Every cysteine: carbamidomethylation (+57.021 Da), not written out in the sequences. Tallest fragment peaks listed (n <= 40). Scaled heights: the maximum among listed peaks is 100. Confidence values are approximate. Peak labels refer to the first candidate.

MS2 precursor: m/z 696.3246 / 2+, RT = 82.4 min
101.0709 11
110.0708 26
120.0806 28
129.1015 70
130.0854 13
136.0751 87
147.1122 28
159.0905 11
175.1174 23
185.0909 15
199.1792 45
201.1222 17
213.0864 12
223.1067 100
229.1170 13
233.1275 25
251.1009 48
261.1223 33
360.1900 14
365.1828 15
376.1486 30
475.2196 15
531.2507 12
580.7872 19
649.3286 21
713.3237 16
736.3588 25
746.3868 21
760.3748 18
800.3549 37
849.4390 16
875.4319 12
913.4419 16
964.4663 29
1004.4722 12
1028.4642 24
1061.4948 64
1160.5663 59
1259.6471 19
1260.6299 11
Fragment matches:
* 147.1122 = y1
* 365.1828 = y3
* 713.3237 = y6
* 800.3549 = y7
* 913.4419 = y8
* 1028.4642 = y9
* 251.1009 = b2
* 129.1015 = y1-H2O
* 130.0854 = y1-NH3
* 201.1222 = y2-NH3
* 649.3286 = y6-CH4SO
* 736.3588 = y7-CH4SO
* 849.4390 = y8-CH4SO
* 964.4663 = y9-CH4SO
* 223.1067 = a2
* 101.0709 = Q immonium
* 136.0751 = Y immonium
Best candidate: SYIDLSGYQM(ox)AK
Assignment confidence: high, 90%
PTMs: oxidation on M10
Monoisotopic mass: 1390.6439 Da
Intensity explained: 52%
Bonds covered: 7 of 11
Source protein: SCP2 (MEDL_53388, A0A8S3UEM4)
Taxon: Mytilus edulis
Measured neutral mass: 1390.635 Da
Order taken from the database: S1-Y2, G7-Q9, M10-A11

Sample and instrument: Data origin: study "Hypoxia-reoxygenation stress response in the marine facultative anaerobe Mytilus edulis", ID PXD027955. The sample was taken from Mytilus edulis. Proteolysis was carried out with trypsin. Note that the instrument was Q Exactive.